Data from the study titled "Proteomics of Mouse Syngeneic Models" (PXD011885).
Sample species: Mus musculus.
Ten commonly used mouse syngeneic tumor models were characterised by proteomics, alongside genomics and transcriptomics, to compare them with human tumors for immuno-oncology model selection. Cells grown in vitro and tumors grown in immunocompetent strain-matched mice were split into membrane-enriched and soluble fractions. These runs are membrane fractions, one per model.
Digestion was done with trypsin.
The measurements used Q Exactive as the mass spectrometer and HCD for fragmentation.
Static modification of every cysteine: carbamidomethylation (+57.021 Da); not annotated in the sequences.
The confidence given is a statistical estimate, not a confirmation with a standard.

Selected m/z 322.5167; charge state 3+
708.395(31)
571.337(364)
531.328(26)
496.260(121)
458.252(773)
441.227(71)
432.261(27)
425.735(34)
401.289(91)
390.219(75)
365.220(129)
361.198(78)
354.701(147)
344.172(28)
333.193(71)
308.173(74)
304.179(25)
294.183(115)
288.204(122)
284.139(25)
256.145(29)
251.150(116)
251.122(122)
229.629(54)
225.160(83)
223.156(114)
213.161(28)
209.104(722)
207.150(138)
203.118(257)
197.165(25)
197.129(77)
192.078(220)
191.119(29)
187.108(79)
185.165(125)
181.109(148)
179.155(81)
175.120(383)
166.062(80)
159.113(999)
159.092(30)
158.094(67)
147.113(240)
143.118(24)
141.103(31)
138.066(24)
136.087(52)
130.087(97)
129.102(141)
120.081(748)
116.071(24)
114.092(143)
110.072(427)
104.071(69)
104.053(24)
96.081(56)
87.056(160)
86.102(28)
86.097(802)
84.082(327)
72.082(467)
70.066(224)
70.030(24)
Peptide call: SVAHLPWR [99%]
Chemical formula: C45H68N14O10 | Theoretical neutral mass: 964.5243 Da | Precursor mass error: +4.1 ppm | Cleavages seen: 6 of 7 | Measured neutral mass: 964.528 Da | Order taken from the database: S1-V2
Explained peaks:
175.120 y1+
361.198 y2+
458.252 y3+
229.629 y3++
571.337 y4+
708.395 y5+
354.701 y5++
390.219 y6++
187.108 b2+
158.094 y1-NH3+
344.172 y2-NH3+
441.227 y3-NH3+
159.113 a2+
181.109 internal AH-CO
209.104 internal AH
223.156 internal HL-CO
251.150 internal HL
256.145 internal PW-CO
284.139 internal PW
308.173 internal VAH
70.066 immonium P
72.082 immonium V
86.097 immonium L/I
110.072 immonium H
159.092 immonium W